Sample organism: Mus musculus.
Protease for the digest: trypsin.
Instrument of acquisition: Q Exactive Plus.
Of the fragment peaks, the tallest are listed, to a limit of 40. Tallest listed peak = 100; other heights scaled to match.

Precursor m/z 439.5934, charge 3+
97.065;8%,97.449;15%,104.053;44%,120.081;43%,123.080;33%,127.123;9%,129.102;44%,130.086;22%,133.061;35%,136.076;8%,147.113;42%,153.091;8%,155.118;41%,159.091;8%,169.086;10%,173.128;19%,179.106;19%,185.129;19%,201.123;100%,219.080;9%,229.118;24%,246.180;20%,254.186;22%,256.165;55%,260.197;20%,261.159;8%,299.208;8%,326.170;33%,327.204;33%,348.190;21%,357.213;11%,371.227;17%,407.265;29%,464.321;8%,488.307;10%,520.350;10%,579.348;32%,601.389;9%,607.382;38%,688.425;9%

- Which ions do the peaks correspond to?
  y1 +K = 147.113 | y2 +L = 260.197 | y3 +F = 407.265 | y4 +L = 520.350 | y5 +S = 607.382 | b1 +[Delta:H(2)C(2)]-K = 155.118 | b2 +V = 254.186 | b4 +PL = 464.321 | b5 +D = 579.348 | y1-H2O = 129.102 | y1-NH3 = 130.086 | a1 = 127.123 | int PLD = 326.170 | int SLF = 348.190 | immonium M = 104.053 | immonium F = 120.081

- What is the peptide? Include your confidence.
  1) [Delta:H(2)C(2)]-KVPLDMSLFLK (0.90)

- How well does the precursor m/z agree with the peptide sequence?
  That is an error of +0.8 ppm, since the calculated m/z is 439.5931.

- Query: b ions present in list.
  b1, b2, b4 and b5.